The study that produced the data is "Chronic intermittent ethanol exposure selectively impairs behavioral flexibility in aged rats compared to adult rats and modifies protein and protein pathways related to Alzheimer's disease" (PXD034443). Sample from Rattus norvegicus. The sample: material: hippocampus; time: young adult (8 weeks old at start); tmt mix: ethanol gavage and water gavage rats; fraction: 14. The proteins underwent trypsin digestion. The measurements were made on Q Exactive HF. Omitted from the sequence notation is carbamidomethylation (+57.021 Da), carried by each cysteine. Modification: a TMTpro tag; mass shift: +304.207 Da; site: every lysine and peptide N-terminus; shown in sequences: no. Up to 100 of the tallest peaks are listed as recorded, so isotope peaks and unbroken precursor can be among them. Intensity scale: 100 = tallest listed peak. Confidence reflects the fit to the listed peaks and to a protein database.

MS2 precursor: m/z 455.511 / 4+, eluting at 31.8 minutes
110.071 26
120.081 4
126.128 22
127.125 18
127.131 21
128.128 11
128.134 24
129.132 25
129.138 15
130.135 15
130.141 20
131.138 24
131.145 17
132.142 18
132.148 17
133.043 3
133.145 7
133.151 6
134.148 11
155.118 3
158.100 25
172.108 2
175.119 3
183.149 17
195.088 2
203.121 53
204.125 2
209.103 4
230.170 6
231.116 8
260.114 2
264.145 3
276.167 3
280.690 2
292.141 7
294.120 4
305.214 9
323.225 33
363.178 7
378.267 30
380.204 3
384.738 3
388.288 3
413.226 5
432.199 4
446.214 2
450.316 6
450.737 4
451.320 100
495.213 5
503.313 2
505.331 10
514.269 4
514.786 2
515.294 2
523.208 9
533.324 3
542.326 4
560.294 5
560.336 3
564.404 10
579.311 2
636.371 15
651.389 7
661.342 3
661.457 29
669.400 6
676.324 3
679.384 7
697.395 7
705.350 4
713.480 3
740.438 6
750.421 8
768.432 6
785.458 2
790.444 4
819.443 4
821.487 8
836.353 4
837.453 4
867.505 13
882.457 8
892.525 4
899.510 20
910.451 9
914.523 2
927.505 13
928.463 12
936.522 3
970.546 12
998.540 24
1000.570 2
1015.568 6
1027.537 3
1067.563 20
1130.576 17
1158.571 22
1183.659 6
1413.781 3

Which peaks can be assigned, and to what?
110.071: Imm-H | 126.128: reporter ion | 127.125: reporter ion | 127.131: reporter ion | 128.128: reporter ion | 128.134: reporter ion | 129.132: reporter ion | 129.138: reporter ion | 130.135: reporter ion | 130.141: reporter ion | 131.138: reporter ion | 131.145: reporter ion | 132.142: reporter ion | 132.148: reporter ion | 133.043: Imm-C(cam) | 133.145: reporter ion | 133.151: reporter ion | 134.148: reporter ion | 292.141: int. PGH | 305.214: cleaved tag | 363.178: int. PGHA | 451.320: y1 | 515.294: y6++ | 523.208: int. PGHAC | 564.404: y2 | 636.371: b3 | 661.457: y3 | 790.444: b5 | 821.487: y4 | 892.525: y5 | 899.510: a6 | 927.505: b6 | 970.546: a7 | 998.540: b7 | 1130.576: a8 | 1158.571: b8 | 1183.659: y8

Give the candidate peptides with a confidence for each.
MVTPGHACPIK - high, 99%

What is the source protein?
Fructose-bisphosphate aldolase C (Aldoc, P09117), residues 233 to 243.

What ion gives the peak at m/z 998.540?
Ion: b7. m/z: 998.540. Corresponds to the first 7 residues (MVTPGHA), charge 1+.